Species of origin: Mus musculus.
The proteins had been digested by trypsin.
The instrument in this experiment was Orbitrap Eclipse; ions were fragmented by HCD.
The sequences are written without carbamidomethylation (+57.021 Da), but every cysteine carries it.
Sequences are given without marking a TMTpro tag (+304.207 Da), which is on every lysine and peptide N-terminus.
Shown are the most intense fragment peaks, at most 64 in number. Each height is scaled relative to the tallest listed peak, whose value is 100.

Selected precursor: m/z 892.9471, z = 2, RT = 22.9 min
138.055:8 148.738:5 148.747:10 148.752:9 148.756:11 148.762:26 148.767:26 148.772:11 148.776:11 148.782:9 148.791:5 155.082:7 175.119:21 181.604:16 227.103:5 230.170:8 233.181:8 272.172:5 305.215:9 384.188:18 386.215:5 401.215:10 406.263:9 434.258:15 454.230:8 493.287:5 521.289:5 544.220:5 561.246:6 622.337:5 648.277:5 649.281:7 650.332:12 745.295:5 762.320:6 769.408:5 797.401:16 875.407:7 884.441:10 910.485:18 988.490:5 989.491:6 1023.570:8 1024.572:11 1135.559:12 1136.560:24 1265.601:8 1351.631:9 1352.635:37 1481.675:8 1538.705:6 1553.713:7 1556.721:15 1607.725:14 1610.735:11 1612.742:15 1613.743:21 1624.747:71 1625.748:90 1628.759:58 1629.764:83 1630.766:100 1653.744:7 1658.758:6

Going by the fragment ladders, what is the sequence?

The precursor sits at m/z 892.9471 with charge 2+, so the neutral mass is 1783.880 Da.

The y series is read from the C-terminus and starts from water plus a proton (19.018):
y1 175.119: +156.101 = R
y3 401.215: +226.096 = possibly E + P
y4 561.246: +160.031 = C(+57.02)
y5 648.277: +87.031 = S
y6 762.320: +114.043 = N
y7 875.407: +113.087 = L/I
y8 988.490: +113.083 = L/I
y9 1135.559: +147.069 = F
y11 1351.631: +216.072 = possibly D + T, or E + S
MH+ - last y ion: 433.26 = E with the terminal +304.21

b series, read from the N-terminus, beginning at a proton (1.007):
b1 434.258: +433.251 = E with the terminal +304.21
b2 521.289: +87.031 = S
b3 650.332: +129.043 = E
b4 797.401: +147.069 = F
b5 910.485: +113.084 = L/I
b6 1023.570: +113.085 = L/I

Sequence with mass gaps: ESEFLLNSC<gap 226.096>R. Each L may be isoleucine.

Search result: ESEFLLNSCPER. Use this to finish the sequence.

226.096 = PE (calculated 226.095)
Whole peptide: calculated 1783.874 Da, measured 1783.880.

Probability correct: 99%
Fragment annotation: 175.119 (y1); 401.215 (y3); 561.246 (y4); 648.277 (y5); 762.320 (y6); 875.407 (y7); 988.490 (y8); 1135.559 (y9); 1351.631 (y11); 434.258 (b1); 521.289 (b2); 650.332 (b3); 797.401 (b4); 910.485 (b5); 1023.570 (b6); 384.188 (y3-NH3); 544.220 (y4-NH3); 745.295 (y6-NH3); 406.263 (a1); 622.337 (a3); 769.408 (a4); 305.215 (intact tag); 989.491 (y8 isotope)